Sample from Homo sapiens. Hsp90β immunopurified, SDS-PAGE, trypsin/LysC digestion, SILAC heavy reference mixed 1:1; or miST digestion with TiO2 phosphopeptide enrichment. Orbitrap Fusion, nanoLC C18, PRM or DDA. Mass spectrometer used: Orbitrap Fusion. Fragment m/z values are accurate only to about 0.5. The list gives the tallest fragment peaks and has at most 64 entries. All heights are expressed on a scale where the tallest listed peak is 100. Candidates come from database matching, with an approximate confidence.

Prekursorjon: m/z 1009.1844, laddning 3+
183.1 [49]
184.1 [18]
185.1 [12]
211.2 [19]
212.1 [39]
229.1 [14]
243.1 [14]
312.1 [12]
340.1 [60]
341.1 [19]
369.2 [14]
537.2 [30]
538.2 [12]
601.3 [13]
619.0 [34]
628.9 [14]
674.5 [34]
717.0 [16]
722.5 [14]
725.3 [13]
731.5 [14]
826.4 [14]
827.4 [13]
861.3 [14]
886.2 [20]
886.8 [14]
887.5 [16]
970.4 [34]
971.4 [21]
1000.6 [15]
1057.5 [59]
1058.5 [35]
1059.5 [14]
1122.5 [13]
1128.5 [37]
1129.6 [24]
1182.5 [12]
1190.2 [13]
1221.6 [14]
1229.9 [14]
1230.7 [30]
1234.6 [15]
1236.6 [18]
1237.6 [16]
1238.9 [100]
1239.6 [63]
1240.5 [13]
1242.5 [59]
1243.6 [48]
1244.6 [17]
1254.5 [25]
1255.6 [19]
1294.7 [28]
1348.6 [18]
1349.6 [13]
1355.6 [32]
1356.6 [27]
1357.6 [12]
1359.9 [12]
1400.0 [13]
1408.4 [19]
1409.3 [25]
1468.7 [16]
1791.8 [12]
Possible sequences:
* PIPNQPPTAAHTANFLLNASGSTSTPAPSR(+10), probability 0.98
Modified residues: a heavy SILAC label on R30
Chemical formula: C125[13C]6H207N35[15N]4O43
Bonds covered: 14 of 29
Precursor neutral mass: 3024.531 Da
Order taken from the database: P1-I2, N4-Q5, P7-F15, G21-S22, S24-T25, P26-A27, P28-R30
Assignments: 1238.9 y25++, 1057.5 y11, 1242.5 y13, 183.1 a2, 1243.6 y13 isotope, 1128.5 y12, 1058.5 y11 isotope, 970.4 y10, 1355.6 y14, 537.2 y5, 1356.6 y14 isotope, 1129.6 y12 isotope, 971.4 y10 isotope, 1408.4 y28++, 211.2 b2, 1236.6 b25-NH3++ or b25-H2O++, 1468.7 y15, 369.2 y3, 826.4 y8, 725.3 y7, 1190.2 y24++, 1359.9 y27++, 538.2 y5 isotope